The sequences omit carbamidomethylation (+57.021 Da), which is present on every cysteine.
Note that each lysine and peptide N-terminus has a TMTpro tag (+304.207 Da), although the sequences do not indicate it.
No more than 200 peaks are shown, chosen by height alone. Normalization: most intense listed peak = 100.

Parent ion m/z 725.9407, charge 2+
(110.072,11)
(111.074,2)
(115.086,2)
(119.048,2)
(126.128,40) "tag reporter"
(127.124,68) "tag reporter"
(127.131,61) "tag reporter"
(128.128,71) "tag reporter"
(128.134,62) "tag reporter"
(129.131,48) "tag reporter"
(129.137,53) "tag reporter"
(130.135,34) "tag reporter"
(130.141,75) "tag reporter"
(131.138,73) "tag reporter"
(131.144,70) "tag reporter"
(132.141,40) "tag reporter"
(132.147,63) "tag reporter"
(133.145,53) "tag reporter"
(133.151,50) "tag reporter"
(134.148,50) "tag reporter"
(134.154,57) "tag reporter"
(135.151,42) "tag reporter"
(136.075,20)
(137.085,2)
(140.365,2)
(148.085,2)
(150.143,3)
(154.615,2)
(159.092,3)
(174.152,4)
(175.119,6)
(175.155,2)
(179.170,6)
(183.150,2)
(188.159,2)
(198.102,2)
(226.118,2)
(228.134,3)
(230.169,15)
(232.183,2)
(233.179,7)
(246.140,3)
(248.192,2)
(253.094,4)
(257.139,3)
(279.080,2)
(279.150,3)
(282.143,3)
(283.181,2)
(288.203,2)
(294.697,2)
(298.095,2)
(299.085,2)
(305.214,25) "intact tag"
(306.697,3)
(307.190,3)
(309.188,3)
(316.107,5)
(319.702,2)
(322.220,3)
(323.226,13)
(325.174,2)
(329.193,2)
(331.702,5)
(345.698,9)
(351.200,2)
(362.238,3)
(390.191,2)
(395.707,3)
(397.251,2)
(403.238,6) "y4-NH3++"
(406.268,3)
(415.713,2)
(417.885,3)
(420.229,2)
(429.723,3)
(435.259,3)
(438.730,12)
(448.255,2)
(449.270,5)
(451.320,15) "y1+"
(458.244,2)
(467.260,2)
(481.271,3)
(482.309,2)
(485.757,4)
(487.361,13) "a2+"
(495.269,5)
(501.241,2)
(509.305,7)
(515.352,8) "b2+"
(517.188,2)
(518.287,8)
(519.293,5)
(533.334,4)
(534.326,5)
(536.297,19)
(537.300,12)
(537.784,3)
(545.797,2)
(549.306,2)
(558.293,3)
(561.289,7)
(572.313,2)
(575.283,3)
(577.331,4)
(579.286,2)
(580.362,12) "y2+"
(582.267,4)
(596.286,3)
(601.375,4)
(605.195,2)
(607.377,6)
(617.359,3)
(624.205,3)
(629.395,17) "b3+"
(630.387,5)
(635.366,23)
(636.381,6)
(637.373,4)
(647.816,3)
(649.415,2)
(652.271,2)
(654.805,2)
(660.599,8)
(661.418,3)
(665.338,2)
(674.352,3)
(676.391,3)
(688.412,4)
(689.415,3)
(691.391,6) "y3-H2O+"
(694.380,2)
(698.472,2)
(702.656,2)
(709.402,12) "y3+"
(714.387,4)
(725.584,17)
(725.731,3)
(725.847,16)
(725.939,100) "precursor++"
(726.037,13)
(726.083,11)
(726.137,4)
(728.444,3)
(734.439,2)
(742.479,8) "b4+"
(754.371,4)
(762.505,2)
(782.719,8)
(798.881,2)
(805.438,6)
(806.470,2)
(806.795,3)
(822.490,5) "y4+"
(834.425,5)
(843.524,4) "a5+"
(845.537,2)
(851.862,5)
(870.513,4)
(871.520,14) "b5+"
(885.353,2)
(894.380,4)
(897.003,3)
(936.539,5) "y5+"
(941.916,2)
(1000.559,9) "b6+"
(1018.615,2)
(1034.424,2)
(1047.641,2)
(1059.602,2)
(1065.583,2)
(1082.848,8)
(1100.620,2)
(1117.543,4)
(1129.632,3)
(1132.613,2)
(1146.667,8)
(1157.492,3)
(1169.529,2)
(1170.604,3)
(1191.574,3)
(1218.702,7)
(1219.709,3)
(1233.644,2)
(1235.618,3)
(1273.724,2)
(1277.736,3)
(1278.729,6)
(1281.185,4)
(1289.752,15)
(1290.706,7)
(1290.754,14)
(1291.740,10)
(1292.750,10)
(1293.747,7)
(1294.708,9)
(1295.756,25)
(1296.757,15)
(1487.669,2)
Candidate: PLNLEEK
Confidence in the match: low, 60%

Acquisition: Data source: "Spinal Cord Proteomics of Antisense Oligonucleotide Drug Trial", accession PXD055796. Taxonomy: Homo sapiens. The sample: run type: fraction series; material: spinal cord tissue; extract: high-pH reversed-phase peptide fraction; fraction: 86. Protease used: trypsin. Spectra were acquired by HCD fragmentation; the instrument was Orbitrap Astral.